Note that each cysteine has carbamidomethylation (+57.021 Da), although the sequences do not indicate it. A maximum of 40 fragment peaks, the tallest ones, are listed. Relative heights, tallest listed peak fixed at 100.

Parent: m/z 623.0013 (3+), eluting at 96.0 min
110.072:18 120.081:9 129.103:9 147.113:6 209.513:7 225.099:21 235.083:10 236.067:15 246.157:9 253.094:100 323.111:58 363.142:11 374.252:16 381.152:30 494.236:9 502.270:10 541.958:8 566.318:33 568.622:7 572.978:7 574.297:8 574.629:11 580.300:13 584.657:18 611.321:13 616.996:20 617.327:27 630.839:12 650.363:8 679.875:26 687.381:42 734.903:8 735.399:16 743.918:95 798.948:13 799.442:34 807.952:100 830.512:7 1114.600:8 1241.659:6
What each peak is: 110.072 is imm H, 120.081 is imm F, 129.103 is y1-18, 147.113 is y1, 225.099 is a2, 235.083 is b2-18, 253.094 is b2, 363.142 is b3-18, 374.252 is y3, 381.152 is b3, 494.236 is b4, 566.318 is y9(2+), 584.657 is y14(3+), 616.996 is precursor-18(3+), 617.327 is precursor-17(3+), 630.839 is y10(2+), 650.363 is y5, 687.381 is y11(2+), 743.918 is y12(2+), 798.948 is y13-18(2+), 799.442 is y13-17(2+), 807.952 is y13(2+), 1114.600 is y9-17
Proposed peptide: DHQLLEPIRDFEARK (99%)
Chemical formula: C82H131N25O25
Calculated monoisotopic mass: 1865.9748 Da
Matched intensity: 74%
Cleavages seen: 9 of 14
Source protein: Tripartite motif-containing protein 29 (TRIM29, Q14134)
Position in protein: 210-224
Species: Homo sapiens
Neutral mass: 1865.982 Da
Order not fixed by the main ion series: P7-D10, F11-E12, A13-R14

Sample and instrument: The sample derives from Homo sapiens. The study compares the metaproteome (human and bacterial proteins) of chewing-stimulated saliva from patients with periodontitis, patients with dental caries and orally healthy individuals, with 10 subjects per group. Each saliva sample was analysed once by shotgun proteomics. The sample: material: stimulated saliva; extract: LysC and trypsin digest; method: nano-LC C18 reversed phase, Q Exactive HF, top12 DDA HCD. Protease used: trypsin. Fragmented using HCD.